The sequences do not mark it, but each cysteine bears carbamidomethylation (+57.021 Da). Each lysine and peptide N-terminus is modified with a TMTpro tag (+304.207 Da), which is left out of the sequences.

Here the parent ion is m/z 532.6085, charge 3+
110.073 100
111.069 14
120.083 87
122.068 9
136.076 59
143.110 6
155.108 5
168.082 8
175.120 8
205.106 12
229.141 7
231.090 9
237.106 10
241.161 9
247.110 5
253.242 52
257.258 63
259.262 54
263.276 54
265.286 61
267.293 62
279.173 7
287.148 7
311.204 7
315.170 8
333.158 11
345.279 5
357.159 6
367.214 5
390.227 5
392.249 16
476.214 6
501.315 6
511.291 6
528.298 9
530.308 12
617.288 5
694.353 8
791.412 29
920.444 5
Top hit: SHFEPNEYIR
Conf.: low, 60%
Competing matches: anything else [low, 40%]
Neutral mass: 1594.804 Da
Peaks accounted for: {"110.07": "immonium H", "120.08": "immonium F", "136.08": "immonium Y", "175.12": "y1", "392.25": "b1", "501.32": "a2", "511.29": "b2-H2O", "694.35": "y5", "791.41": "y6", "920.44": "y7"}

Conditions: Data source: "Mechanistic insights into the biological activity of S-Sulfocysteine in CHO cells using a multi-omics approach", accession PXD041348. The analysed material came from Cricetulus griseus. Recorded for this sample: run type: fraction series; strain: CHO-K1 GS; material: cells; extract: tryptic peptides, high pH reversed-phase fraction; fraction: fraction 2. Protease used: trypsin. Measurements were performed with timsTOF Pro as the instrument.